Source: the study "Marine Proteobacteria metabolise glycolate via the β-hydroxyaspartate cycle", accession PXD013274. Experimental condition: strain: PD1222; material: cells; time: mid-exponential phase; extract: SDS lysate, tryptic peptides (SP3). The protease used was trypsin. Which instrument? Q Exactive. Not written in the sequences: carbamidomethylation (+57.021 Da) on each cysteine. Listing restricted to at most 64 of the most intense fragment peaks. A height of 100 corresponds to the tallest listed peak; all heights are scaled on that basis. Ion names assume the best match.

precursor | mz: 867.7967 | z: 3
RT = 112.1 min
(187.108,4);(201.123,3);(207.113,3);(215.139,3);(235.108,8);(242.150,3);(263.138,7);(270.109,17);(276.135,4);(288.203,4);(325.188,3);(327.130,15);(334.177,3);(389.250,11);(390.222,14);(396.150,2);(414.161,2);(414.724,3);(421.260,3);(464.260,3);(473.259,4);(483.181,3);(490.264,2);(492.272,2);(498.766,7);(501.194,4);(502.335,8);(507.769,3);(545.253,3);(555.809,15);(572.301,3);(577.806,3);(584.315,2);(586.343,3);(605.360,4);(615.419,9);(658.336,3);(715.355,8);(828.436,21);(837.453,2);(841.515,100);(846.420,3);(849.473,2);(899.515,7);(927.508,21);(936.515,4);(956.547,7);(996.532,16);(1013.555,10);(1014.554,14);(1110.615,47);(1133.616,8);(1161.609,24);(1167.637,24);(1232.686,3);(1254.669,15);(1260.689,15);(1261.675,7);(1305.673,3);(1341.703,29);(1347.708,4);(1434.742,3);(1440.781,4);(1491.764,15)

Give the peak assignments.
841.515,y7
1110.615,y10
1341.703,y13
1161.609,b10
1167.637,y11
828.436,b7
927.508,b8
270.109,internal PGD
996.532,b9-H2O
1491.764,b14
555.809,y10^2+
1254.669,y12
327.130,internal GPGD
389.250,y3
1013.555,y9
615.419,y5
235.108,internal SF
1133.616,a10
502.335,y4
715.355,b6
956.547,y8
498.766,b9-H2O^2+
899.515,a8
288.203,y2
187.108,internal VS
1347.708,b12
1440.781,y14
507.769,b9^2+
334.177,internal VSF
1434.742,b13
215.139,internal LT
207.113,internal SF-CO
658.336,b5
421.260,y7^2+
414.724,b7^2+
464.260,b8^2+
545.253,b4
572.301,b10-H2O^2+
242.150,internal QI

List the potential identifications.
- MREQIGLVSFVSSGPGDPELLTLR	99%

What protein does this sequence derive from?
uroporphyrinogen-III C-methyltransferase (Pden_2556, A1B549), residues 1 to 24.

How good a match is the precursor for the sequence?
The theoretical m/z is 867.7950, which gives an error of +1.9 ppm.

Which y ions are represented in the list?
y2, y3, y4, y5, y7, y8, y9, y10, y11, y12, y13 and y14.

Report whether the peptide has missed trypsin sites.
1, C-terminal to R2.